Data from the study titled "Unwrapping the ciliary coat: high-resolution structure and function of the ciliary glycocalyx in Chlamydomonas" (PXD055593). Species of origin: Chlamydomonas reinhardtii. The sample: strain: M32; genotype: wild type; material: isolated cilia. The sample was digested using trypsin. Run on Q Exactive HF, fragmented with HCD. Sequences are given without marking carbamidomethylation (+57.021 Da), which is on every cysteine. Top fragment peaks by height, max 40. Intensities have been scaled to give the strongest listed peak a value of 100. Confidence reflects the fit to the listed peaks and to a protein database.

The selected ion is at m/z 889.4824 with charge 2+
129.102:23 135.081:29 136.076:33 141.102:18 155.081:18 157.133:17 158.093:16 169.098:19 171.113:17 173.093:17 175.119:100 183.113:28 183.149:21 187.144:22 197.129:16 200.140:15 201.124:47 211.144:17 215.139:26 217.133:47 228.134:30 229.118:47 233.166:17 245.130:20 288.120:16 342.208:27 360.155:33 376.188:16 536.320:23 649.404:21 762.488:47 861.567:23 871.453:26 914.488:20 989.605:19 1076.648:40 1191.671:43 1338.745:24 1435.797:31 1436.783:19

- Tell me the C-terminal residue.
  Arginine, i.e. R.

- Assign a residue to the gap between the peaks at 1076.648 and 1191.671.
  Measured gap 115.023 versus residue mass 115.027: a match to aspartate (D).

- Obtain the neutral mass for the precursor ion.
  1776.950 Da, i.e. (m/z − 1.00728) × 2.

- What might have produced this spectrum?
  LDNPFDSQVLLTFLR
Conf.: 99%

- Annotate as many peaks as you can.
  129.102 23 ?
135.081 29 ?
136.076 33 ?
141.102 18 ?
155.081 18 ?
157.133 17 ?
158.093 16 y1-NH3
169.098 19 ?
171.113 17 ?
173.093 17 ?
175.119 100 y1
183.113 28 ?
183.149 21 ?
187.144 22 internal-LT-CO
197.129 16 internal-LT-H2O
200.140 15 internal-QV-CO
201.124 47 a2
211.144 17 ?
215.139 26 internal-LT
217.133 47 internal-PF-CO
228.134 30 internal-QV
229.118 47 b2
233.166 17 ?
245.130 20 internal-PF
288.120 16 ?
342.208 27 ?
360.155 33 internal-PFD
376.188 16 ?
536.320 23 y4
649.404 21 y5
762.488 47 y6
861.567 23 ?
871.453 26 ?
914.488 20 ?
989.605 19 ?
1076.648 40 y9
1191.671 43 y10
1338.745 24 y11
1435.797 31 y12
1436.783 19 ?

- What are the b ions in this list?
  b2.

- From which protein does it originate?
  Cytoplasmic dynein 2 heavy chain 1 (DHC1B, Q9SMH5), residues 3943 to 3957; number of other genes with the same peptide: 1.

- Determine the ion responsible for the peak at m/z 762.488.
  m/z 762.488 represents y6, namely the last 6 residues (LLTFLR), charge 1+.

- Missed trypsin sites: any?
  No missed sites.